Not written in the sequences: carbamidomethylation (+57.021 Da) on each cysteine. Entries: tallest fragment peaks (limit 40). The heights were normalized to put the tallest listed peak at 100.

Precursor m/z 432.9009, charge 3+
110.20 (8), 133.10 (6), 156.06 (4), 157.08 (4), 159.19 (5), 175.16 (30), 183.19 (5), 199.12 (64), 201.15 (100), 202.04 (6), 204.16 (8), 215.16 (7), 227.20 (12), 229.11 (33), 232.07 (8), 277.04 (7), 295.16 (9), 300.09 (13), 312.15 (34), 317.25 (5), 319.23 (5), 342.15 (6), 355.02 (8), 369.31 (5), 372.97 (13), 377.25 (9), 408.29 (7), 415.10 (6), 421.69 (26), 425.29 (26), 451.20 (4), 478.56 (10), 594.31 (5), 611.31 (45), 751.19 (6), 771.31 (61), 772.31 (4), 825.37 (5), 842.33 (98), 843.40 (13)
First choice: LLDIACWIHR
ID confidence: secure
Chemical formula: C59H93N17O14S
Precursor mass error: +0.0 ppm
Bonds covered: 8 of 9
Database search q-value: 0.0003
Measured neutral mass: 1295.681 Da
Labelled peaks:
H immonium	110.20
W immonium	159.19
y1	175.16
a2	199.12
b2	227.20
y2-NH3	295.16
y2	312.15
b3	342.15
y3-NH3	408.29
y6++	421.69
y3	425.29
y7++	478.56
y4-NH3	594.31
y4	611.31
y5	771.31
y5 iso1	772.31
y6-NH3	825.37
y6	842.33
y6 iso1	843.40

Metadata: The data also support Vero E6 genome annotation and spectral libraries for DIA and PRM assays of viral proteins. For digestion, trypsin was used. Spectrometer: Orbitrap Fusion Lumos. Fragment masses are of low resolution, good to about 0.5 m/z.